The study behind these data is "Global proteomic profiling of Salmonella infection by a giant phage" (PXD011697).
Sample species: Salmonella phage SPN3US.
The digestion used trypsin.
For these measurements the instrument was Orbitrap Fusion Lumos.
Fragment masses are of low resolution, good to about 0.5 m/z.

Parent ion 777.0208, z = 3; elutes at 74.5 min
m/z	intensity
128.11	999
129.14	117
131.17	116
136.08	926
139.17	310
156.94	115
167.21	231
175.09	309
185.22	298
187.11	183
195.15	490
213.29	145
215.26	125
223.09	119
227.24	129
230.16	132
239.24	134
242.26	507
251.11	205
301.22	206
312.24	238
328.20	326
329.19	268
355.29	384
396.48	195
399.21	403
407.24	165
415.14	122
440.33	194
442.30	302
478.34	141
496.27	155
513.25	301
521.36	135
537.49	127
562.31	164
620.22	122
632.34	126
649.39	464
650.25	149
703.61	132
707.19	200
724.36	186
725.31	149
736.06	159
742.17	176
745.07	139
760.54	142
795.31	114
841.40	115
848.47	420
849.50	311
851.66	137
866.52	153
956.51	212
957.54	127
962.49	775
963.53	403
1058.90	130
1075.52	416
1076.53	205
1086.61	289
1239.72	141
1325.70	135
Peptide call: [+42.0106]-LGDNANDVYSYLNAQSYSHR
Est. probability: 80%
Next best: -
Marked peaks: 128.11 a1 | 136.08 Imm-Y | 175.09 y1 | 185.22 a2 | 195.15 b2-H2O | 213.29 b2 | 312.24 y2 | 328.20 b3 | 399.21 y3 | 442.30 b4 | 496.27 b5-NH3 | 513.25 b5 | 537.49 b10-H2O++ | 562.31 y4 | 620.22 y10++ | 632.34 y5-NH3 | 649.39 y5 | 650.25 y5 isotope | 724.36 b7-H2O | 736.06 y12-H2O++ | 745.07 y12++ | 841.40 b8 | 848.47 y7 | 962.49 y8 | 963.53 y8 isotope | 1058.90 y18++ | 1075.52 y9 | 1076.53 y9 isotope | 1325.70 y11